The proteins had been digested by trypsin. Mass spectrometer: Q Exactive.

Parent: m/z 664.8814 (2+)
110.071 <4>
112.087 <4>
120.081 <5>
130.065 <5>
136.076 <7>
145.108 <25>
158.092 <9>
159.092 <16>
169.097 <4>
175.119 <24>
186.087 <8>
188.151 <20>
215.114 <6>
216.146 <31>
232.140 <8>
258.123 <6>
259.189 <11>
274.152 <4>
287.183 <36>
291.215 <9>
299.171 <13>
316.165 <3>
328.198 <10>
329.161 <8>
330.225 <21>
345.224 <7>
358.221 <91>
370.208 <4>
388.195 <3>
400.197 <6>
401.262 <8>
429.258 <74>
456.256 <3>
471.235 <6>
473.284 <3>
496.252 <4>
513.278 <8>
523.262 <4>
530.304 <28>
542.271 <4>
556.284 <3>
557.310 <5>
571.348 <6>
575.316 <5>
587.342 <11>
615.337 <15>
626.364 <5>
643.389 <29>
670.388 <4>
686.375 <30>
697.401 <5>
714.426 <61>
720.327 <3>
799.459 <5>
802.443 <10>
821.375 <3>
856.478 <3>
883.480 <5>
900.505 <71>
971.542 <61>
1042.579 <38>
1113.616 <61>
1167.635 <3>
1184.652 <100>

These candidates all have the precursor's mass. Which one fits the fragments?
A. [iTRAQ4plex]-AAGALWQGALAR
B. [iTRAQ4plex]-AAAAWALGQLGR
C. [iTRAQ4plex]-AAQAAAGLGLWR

Best fit: B

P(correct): 0.99
Ions assigned: {"358.221": "b3", "429.258": "b4", "900.505": "y8", "1113.616": "y11", "714.426": "y7", "971.542": "y9", "1042.579": "y10", "287.183": "b2", "216.146": "b1", "686.375": "b6", "643.389": "y6", "530.304": "y5", "145.108": "cleaved tag", "175.119": "y1", "330.225": "a3", "188.151": "a1", "159.092": "Imm-W", "615.337": "b5", "299.171": "internal-LGQ", "587.342": "a5", "259.189": "a2", "328.198": "y3-NH3", "158.092": "y1-NH3", "401.262": "a4", "232.140": "y2", "186.087": "internal-GQ", "513.278": "y5-NH3", "329.161": "internal-AAW", "345.224": "y3", "215.114": "y2-NH3", "258.123": "internal-AW", "400.197": "internal-AAAW", "883.480": "y8-NH3", "799.459": "b7", "557.310": "y11++", "626.364": "y6-NH3", "697.401": "y7-NH3", "370.208": "internal-ALGQ", "112.087": "Imm-R-NH3", "473.284": "y4", "856.478": "b8", "456.256": "y4-NH3"}